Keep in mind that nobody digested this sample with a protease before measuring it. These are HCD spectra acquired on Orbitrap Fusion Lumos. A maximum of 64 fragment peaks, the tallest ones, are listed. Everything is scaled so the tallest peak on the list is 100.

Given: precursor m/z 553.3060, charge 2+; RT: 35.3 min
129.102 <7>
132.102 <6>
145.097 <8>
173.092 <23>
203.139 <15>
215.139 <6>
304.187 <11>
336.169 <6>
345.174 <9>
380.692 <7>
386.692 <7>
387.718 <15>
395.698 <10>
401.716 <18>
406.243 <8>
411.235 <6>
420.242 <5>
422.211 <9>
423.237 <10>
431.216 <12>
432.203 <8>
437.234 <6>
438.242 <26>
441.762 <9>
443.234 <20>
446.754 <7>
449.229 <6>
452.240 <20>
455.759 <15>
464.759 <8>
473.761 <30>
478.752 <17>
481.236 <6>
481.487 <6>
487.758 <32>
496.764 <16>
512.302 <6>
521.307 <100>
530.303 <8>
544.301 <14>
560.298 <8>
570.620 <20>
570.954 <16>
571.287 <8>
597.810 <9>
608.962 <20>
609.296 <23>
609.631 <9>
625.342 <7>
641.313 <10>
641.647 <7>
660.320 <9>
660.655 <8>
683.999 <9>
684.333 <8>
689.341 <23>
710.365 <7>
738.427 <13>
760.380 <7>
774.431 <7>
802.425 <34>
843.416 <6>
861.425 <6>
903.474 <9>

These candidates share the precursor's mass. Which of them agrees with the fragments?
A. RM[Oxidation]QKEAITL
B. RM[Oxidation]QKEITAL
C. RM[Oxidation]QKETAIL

B, peptide RM[Oxidation]QKEITAL. b and y ion matches: 9 for A, 12 for B and 9 for C.

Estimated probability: 99%
Peak assignments:
132.102  y1
203.139  y2
304.187  y3
336.169  b5-18^2
345.174  b5^2
401.716  b6^2
432.203  b3
443.234  b7-18^2
452.240  b7^2
478.752  b8-18^2
487.758  b8^2
521.307  precursor-64^2
544.301  precursor-18^2
560.298  b4
625.342  b5-64
689.341  b5
738.427  b6-64
774.431  a6
802.425  b6
903.474  b7